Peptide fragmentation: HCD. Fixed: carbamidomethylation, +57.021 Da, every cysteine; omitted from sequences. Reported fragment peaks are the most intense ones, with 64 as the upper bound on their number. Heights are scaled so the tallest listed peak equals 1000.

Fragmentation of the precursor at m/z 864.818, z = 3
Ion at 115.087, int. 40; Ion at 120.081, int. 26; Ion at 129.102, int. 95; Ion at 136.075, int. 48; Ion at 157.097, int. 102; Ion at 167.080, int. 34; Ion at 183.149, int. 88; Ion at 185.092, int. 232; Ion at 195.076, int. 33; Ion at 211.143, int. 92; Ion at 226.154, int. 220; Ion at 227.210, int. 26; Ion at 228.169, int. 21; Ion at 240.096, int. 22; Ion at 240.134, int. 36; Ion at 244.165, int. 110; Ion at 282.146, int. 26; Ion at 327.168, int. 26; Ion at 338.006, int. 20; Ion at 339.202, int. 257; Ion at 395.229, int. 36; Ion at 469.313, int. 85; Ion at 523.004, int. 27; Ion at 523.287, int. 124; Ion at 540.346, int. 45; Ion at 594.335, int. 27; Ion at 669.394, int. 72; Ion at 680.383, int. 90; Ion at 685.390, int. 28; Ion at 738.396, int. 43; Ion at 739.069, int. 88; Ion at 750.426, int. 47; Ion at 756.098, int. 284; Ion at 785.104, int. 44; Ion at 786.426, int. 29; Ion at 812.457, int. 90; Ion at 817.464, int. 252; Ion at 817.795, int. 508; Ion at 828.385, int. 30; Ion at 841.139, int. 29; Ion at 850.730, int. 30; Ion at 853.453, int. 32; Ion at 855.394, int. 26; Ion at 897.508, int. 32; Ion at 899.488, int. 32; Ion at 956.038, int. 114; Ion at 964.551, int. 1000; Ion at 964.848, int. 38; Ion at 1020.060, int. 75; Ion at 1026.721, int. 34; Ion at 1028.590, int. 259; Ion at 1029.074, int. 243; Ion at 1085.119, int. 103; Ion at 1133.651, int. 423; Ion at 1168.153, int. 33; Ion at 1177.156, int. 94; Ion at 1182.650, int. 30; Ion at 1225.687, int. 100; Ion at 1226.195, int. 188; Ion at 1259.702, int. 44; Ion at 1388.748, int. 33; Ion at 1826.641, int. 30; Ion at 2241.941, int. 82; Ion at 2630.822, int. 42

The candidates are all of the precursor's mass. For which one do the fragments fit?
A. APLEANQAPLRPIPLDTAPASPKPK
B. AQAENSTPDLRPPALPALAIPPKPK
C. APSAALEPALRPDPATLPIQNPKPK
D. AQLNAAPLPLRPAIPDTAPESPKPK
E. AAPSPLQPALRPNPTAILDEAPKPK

E, AAPSPLQPALRPNPTAILDEAPKPK.

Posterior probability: 99%
Fragment annotation:
* 244.165 = y(2)
* 469.313 = y(4)
* 540.346 = y(5)
* 669.394 = y(6)
* 897.508 = y(8)
* 1182.650 = y(11)
* 964.551 = y(18)^2
* 1028.590 = y(19)^2
* 1085.119 = y(20)^2
* 1133.651 = y(21)^2
* 1177.156 = y(22)^2
* 1225.687 = y(23)^2
* 817.464 = y(23)^3
* 841.139 = y(24)^3
* 240.134 = b(3)
* 327.168 = b(4)
* 129.102 = y(1)-H2O
* 226.154 = y(2)-H2O
* 956.038 = y(18)-NH3^2
* 1020.060 = y(19)-NH3^2
* 1168.153 = y(22)-H2O^2
* 115.087 = a(2)
* 157.097 = internal PS-CO
* 167.080 = internal PS-H2O
* 183.149 = internal PL-CO
* 185.092 = internal PS
* 211.143 = internal PL
* 282.146 = internal PSP
* 339.202 = internal PLQ
* 395.229 = internal PSPL
* 523.287 = internal PSPLQ
* 817.795 = y(23)^3 iso1
* 1226.195 = y(23)^2 iso1